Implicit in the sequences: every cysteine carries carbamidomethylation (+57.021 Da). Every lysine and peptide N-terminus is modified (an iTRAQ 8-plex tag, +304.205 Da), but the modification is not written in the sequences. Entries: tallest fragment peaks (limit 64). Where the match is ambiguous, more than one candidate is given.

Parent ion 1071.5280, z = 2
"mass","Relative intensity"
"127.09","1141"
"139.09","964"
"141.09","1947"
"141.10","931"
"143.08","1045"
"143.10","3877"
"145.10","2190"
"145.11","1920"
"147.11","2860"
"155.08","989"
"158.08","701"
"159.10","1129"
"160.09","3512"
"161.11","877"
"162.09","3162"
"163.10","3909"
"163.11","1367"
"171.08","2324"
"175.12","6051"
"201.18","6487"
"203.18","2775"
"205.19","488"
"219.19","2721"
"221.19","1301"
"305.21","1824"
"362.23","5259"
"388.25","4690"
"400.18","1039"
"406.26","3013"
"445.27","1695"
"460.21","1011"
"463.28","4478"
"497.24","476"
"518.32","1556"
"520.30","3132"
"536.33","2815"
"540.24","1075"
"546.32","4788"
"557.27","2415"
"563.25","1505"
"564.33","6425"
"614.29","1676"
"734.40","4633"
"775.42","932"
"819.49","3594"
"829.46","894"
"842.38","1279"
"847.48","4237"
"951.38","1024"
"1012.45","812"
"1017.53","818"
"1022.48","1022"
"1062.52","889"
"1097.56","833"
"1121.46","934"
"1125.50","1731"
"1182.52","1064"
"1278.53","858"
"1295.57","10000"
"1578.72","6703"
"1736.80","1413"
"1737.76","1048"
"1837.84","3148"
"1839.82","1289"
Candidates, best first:
#1 TGTP(+15.99)GLP(+15.99)GP(+15.99)P(+15.99)GPMGPP(+15.99)GDR (fair)
Matched peaks: 127.09 is int GP-CO, 143.08 is int P(+15.99)G-CO, 155.08 is int GP, 171.08 is int P(+15.99)G, 175.12 is y1, 305.21 is tag ion, 406.26 is b1, 445.27 is b2-H2O, 460.21 is y4, 463.28 is b2, 536.33 is a3, 540.24 is y5-NH3, 546.32 is b3-H2O, 557.27 is y5, 563.25 is y11²⁺, 564.33 is b3, 614.29 is y6, 734.40 is b5, 819.49 is a6, 829.46 is b6-H2O, 842.38 is y8, 847.48 is b6, 1012.45 is y10, 1017.53 is b8, 1062.52 is precursor-H2O²⁺, 1125.50 is y11, 1182.52 is y12, 1278.53 is y13-NH3, 1295.57 is y13, 1578.72 is y16, 1736.80 is y18

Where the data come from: Taxonomy: Homo sapiens. Sample conditions: material: uterosacral ligament connective tissue. Digestion of the proteins employed trypsin. Analysis was carried out on Q Exactive.